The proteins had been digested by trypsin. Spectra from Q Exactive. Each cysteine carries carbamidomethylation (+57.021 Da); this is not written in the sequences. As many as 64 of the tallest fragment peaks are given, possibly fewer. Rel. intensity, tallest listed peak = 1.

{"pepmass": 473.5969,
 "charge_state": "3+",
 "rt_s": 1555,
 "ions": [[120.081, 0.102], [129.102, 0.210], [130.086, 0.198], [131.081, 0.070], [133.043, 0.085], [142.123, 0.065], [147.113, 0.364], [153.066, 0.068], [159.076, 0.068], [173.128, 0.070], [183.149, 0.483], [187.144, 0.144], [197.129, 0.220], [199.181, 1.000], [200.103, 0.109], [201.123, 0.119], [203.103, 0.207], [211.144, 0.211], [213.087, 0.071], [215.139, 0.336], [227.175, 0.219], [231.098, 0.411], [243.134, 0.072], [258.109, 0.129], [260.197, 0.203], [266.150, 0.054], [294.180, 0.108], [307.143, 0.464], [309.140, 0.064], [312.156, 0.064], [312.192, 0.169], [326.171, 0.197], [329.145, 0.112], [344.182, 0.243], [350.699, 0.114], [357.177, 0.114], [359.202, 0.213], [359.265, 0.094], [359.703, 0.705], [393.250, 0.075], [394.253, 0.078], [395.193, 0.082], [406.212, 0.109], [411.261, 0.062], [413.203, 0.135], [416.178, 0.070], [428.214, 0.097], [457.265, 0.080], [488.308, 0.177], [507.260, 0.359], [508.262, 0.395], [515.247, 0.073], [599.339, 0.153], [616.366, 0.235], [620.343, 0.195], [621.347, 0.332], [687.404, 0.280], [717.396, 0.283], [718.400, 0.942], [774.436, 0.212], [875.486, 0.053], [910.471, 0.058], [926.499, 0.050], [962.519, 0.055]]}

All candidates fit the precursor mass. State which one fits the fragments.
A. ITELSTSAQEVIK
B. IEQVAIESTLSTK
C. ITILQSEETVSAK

Result: A, ITELSTSAQEVIK.

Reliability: secure
What each peak is: 147.113 -> y1, 260.197 -> y2, 359.265 -> y3, 488.308 -> y4, 616.366 -> y5, 687.404 -> y6, 774.436 -> y7, 875.486 -> y8, 962.519 -> y9, 359.202 -> y10+++, 215.139 -> b2, 344.182 -> b3, 457.265 -> b4, 129.102 -> y1-H2O, 130.086 -> y1-NH3, 599.339 -> y5-NH3, 197.129 -> b2-H2O, 326.171 -> b3-H2O, 187.144 -> a2, 329.145 -> AQE internal, 357.177 -> QEV internal, 416.178 -> SAQE internal, 428.214 -> AQEV internal
Likely co-fragmented peptide: ILPLTVCK (2+), giving 227.175 -> b2, 307.143 -> y2, 406.212 -> y3, 507.260 -> y4, 620.343 -> y5, 717.396 -> y6